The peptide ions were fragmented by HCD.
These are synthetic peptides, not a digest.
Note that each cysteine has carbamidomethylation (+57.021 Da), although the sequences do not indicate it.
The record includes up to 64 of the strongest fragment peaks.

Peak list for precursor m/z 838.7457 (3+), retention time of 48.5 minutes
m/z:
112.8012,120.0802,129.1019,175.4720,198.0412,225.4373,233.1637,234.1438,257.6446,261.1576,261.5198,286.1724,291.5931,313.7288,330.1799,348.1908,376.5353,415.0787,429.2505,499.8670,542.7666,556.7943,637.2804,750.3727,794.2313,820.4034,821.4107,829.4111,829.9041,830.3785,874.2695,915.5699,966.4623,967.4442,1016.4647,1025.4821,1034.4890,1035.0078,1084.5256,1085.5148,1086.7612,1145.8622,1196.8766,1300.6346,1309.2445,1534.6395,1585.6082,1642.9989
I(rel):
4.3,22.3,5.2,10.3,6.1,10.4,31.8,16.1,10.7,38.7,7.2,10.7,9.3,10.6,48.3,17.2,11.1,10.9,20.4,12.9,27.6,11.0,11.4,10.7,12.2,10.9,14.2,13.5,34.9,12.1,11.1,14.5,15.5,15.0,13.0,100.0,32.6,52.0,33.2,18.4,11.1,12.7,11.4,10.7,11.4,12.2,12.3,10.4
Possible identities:
  IFSVPPTEETLSEPNFYDTISK: toss-up
Observed mass: 2513.215 Da
Identified fragments:
imm F: 120.0802
y1-H2O: 129.1019
a2: 233.1637
y2: 234.1438
b2: 261.1576
b3-H2O: 330.1799
b3: 348.1908
b4-H2O: 429.2505
y9(2+): 542.7666
y18-H2O(2+): 1025.4821
y18(2+): 1034.4890
y9: 1084.5256